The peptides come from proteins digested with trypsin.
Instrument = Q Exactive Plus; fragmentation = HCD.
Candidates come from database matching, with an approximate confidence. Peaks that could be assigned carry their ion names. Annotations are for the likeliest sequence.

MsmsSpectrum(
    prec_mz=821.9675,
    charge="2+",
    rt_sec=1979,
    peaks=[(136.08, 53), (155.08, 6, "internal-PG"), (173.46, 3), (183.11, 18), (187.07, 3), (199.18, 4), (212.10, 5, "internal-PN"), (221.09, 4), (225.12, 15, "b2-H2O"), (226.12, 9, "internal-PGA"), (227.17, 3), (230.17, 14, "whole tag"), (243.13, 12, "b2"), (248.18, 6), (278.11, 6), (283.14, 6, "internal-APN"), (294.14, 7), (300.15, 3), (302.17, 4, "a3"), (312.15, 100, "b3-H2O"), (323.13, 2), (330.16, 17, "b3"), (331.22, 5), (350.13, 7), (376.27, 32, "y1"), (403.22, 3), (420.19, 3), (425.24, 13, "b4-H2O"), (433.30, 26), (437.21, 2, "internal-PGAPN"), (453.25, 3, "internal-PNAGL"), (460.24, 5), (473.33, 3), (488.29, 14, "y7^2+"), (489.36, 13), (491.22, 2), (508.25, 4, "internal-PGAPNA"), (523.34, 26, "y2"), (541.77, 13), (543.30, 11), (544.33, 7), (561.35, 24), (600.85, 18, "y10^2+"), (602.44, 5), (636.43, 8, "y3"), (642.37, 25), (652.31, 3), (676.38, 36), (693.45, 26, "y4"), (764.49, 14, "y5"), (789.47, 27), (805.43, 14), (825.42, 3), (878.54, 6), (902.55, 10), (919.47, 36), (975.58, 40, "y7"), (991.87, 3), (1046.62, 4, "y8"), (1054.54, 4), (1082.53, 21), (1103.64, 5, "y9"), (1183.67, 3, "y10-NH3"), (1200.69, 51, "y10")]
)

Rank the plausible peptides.
#1 (+42.01)-SLSIPGAPNAGLFK(+229.16) (firm)

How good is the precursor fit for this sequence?
The m/z calculates to 821.9719, so the error is -5.4 ppm.